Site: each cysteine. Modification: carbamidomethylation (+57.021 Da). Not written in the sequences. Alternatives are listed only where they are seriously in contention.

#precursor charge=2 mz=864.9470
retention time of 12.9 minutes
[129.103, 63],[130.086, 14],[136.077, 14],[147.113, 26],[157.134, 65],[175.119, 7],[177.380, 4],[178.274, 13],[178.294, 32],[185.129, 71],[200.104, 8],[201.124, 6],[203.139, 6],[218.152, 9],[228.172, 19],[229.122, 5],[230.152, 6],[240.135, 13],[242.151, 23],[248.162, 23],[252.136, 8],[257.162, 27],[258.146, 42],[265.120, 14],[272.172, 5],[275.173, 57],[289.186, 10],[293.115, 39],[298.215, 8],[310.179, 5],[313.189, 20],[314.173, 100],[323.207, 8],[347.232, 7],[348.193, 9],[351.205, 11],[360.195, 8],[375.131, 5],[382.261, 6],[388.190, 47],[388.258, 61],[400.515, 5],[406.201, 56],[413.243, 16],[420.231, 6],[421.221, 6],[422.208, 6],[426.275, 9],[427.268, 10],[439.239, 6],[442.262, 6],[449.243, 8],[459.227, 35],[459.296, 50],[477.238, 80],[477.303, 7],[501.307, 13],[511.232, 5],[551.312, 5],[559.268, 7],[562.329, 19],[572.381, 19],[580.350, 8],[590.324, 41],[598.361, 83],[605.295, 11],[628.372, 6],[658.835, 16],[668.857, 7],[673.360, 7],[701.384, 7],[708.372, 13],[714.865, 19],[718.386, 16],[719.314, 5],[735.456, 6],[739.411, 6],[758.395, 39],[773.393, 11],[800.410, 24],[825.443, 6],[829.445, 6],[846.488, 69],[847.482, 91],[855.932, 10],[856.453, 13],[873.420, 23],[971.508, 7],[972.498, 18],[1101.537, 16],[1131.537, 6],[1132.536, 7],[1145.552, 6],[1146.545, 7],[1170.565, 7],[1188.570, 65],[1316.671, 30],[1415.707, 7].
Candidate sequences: {"AIEVKSEVDCPPGVTK": "99%"}
Molecular formula: C74H125N19O26S
Explained intensity: 43%
Bonds covered: 14 of 15
Protein match: Tudor domain-containing protein 1 (Tdrd1, Q99MV1)
Species: Mus musculus
Order not fixed by the main ion series: P12-G13
Annotated peaks: {"129.103": "y1-18", "130.086": "y1-17", "147.113": "y1", "157.134": "a2", "185.129": "b2", "230.152": "y2-18", "240.135": "int GVT-18", "248.162": "y2", "252.136": "int PPG", "258.146": "int GVT", "314.173": "b3", "347.232": "y3", "351.205": "int PPGV", "413.243": "b4", "420.231": "b8-17^2", "501.307": "y5", "580.350": "y6-18", "598.361": "y6", "628.372": "b6", "658.835": "y12^2", "708.372": "y13^2", "739.411": "b7-18", "758.395": "y7", "829.445": "y15^2", "855.932": "prec-18^2", "856.453": "prec-17^2", "873.420": "y8", "971.508": "b9", "972.498": "y9", "1101.537": "y10", "1131.537": "b10", "1132.536": "b10 isotope", "1170.565": "y11-18", "1188.570": "y11", "1316.671": "y12", "1415.707": "y13"}

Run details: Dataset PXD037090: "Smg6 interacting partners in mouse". This sample is of Mus musculus origin. Sample details: material: chromatoid body from testis; genotype: Smg6 germ-cell conditional knockout (Ngn3-Cre); extract: DDX4 immunoprecipitation (chromatoid body isolation). Proteolysis: trypsin. Run on LTQ Orbitrap Elite, fragmented with HCD.